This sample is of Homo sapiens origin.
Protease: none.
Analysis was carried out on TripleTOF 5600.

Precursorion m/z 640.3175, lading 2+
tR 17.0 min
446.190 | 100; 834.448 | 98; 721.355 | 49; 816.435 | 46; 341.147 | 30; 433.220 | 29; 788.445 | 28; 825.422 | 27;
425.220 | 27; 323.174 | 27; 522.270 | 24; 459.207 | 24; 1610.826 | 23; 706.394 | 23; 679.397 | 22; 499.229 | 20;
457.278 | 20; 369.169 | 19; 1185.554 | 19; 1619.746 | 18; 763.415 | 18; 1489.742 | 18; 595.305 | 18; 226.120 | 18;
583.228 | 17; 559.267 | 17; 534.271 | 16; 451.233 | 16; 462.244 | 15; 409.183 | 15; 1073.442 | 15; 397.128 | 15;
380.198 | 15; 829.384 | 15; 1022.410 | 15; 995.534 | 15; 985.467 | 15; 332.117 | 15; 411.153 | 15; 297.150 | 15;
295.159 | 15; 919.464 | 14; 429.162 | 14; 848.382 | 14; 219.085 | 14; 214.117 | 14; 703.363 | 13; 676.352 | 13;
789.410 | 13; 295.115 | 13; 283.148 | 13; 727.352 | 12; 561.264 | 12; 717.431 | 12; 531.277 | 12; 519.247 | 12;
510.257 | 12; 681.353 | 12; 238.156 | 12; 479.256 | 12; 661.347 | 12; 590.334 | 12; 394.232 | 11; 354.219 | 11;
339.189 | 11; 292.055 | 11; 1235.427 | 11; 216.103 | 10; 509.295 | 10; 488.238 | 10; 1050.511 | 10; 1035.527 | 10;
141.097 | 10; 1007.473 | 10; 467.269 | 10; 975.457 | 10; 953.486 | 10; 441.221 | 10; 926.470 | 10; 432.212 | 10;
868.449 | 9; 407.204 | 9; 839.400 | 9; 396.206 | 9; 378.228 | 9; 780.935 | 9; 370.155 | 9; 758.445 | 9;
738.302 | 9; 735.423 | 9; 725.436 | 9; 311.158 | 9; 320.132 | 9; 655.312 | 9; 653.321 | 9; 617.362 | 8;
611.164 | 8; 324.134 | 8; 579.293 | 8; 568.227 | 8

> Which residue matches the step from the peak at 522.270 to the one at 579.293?
Taking the difference yields 57.023, in agreement with glycine (G), residue mass 57.021.

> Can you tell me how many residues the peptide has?
It has 15 residues.

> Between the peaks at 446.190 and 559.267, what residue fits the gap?
Difference 113.077, in line with leucine or isoleucine (L/I) (residue mass 113.084).

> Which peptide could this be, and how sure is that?
AGPGPAAGAALPDQS
Confidence: 99%

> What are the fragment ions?
446.190: y4, 559.267: y5, 226.120: b3, 283.148: b4, 380.198: b5, 451.233: b6, 522.270: b7, 579.293: b8, 721.355: b10, 834.448: b11, 216.103: y2-H2O, 332.117: y3-NH3, 429.162: y4-NH3, 433.220: b6-H2O, 703.363: b10-H2O, 816.435: b11-H2O, 323.174: internal PGPA, 341.147: internal PDQ

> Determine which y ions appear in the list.
y4 and y5.

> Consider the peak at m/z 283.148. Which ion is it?
m/z 283.148 represents b4, namely the first 4 residues (AGPG), charge 1+.

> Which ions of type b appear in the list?
b3, b4, b5, b6, b7, b8, b10 and b11.